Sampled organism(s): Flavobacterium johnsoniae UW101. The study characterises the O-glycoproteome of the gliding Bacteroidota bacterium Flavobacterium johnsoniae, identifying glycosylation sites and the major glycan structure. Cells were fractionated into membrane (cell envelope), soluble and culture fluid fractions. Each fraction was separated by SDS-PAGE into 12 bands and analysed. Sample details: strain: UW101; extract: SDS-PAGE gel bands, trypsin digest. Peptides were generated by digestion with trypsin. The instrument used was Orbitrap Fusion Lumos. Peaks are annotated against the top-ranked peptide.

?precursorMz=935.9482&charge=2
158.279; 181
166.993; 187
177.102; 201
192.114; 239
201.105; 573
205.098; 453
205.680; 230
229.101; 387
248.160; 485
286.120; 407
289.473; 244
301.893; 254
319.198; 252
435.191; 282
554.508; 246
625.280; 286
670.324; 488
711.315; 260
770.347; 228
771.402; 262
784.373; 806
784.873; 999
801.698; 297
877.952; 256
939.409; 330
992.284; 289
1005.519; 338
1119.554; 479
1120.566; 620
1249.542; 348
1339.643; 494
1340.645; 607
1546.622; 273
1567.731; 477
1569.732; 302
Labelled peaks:
ion	m/z
y2	248.160
y3	319.198
y7	771.402
y9	1005.519
y11	1119.554
y13	1339.643
y13 2+	670.324
y15	1567.731
y15 2+	784.373
b2	205.098
a2	177.102
PMG internal	286.120
y15 2+ iso1	784.873
y11 iso1	1120.566
y13 iso1	1340.645
Call: FGVPMGYGGPHAAYFATK (90%)
Molecular formula: C89H123N21O22S
Calculated mass: 1869.8872 Da
Precursor mass error: -2.9 ppm
From protein: Glycine dehydrogenase (decarboxylating) (gcvP, A5FMT0)
Residues the ladder does not order: F1-G2, P4-M5, G6-Y7, P10-H11, A12-F15, T17-K18